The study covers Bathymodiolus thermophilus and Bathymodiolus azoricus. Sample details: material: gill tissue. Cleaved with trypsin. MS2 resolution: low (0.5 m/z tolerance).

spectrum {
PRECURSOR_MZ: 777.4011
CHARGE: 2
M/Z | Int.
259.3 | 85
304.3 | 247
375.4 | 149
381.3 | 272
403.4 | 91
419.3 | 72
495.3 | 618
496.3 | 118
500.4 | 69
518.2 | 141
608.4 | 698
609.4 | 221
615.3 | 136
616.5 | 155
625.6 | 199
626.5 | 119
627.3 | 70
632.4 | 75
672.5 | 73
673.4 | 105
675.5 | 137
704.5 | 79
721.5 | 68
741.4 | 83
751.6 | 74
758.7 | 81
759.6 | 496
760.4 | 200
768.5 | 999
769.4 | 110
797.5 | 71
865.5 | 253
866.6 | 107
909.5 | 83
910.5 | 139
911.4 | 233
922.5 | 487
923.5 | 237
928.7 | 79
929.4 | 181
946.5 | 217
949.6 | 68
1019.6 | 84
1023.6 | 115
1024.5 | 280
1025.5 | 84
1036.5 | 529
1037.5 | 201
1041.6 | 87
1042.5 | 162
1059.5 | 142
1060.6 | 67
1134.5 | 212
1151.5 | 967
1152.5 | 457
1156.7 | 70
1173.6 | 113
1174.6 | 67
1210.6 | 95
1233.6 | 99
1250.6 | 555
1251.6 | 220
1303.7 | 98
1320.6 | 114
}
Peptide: FGVVDNGSGILNFSK 99%
Elemental formula: C70H108N18O22 | Theoretical neutral mass: 1552.7886 Da | Error: -0.6 ppm | Matched intensity: 75% | Bonds covered: 11 of 14 | Neutral mass: 1552.788 Da | Residues the ladder does not order: F1-G2, S8-G9, S14-K15
Assignments:
| m/z | ion |
|---|---|
| 304.3 | b3+ |
| 381.3 | y3+ |
| 403.4 | b4+ |
| 495.3 | y4+ |
| 496.3 | y4+ M+1 |
| 500.4 | b5-H2O+ |
| 518.2 | b5+ |
| 608.4 | y5+ |
| 609.4 | y5+ M+1 |
| 615.3 | b6-NH3+ |
| 632.4 | b6+ |
| 672.5 | b7-NH3+ |
| 675.5 | y13++ |
| 721.5 | y6+ |
| 768.5 | p-H2O++ |
| 865.5 | y8+ |
| 866.6 | y8+ M+1 |
| 922.5 | y9+ |
| 923.5 | y9+ M+1 |
| 928.7 | b10-H2O+ |
| 929.4 | b10-NH3+ |
| 946.5 | b10+ |
| 1019.6 | y10-NH3+ |
| 1036.5 | y10+ |
| 1037.5 | y10+ M+1 |
| 1041.6 | b11-H2O+ |
| 1042.5 | b11-NH3+ |
| 1059.5 | b11+ |
| 1060.6 | b11+ M+1 |
| 1134.5 | y11-NH3+ |
| 1151.5 | y11+ |
| 1152.5 | y11+ M+1 |
| 1156.7 | b12-NH3+ |
| 1173.6 | b12+ |
| 1174.6 | b12+ M+1 |
| 1233.6 | y12-NH3+ |
| 1250.6 | y12+ |
| 1251.6 | y12+ M+1 |
| 1303.7 | b13-NH3+ |
| 1320.6 | b13+ |